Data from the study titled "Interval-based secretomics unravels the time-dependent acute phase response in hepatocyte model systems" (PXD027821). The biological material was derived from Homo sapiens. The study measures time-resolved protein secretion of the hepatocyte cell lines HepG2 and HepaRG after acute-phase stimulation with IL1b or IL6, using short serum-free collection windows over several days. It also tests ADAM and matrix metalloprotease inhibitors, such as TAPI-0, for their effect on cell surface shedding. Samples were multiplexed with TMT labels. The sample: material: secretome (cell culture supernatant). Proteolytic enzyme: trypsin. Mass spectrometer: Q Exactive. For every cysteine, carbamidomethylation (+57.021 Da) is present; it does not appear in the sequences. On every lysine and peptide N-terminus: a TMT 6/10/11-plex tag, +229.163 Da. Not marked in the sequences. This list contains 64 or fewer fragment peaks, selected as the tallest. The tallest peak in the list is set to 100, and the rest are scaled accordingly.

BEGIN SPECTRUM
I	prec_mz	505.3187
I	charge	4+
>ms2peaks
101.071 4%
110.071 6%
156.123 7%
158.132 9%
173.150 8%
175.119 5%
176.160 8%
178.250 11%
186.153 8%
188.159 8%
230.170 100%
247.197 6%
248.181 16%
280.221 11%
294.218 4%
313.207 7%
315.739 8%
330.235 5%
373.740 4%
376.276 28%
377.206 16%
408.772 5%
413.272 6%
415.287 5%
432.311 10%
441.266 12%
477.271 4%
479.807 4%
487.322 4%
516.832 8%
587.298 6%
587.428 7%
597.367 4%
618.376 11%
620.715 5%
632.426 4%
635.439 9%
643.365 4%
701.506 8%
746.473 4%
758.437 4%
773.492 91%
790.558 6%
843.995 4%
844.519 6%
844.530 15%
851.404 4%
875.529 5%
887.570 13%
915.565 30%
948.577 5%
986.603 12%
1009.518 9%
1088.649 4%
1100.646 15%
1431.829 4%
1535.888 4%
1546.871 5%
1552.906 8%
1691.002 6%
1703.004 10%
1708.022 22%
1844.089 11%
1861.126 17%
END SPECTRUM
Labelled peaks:
y1 +K	376.276
y3 +GK	790.558
y5^2 +NQ	516.832
y10	1431.829
b1 +K	587.428
b1^2	294.218
b3 +AD	773.492
b4 +A	844.530
b5 +A	915.565
b6 +A	986.603
b7 +N	1100.646
b9^2 +QG	643.365
a5	887.570
imm. Q	101.071
tag ion	230.170
Peptide matches:
* KADAAANQGKK (firm, 99%)
Monoisotopic mass: 2017.2455 Da
Precursor mass error: +0.1 ppm
Matched intensity: 48%
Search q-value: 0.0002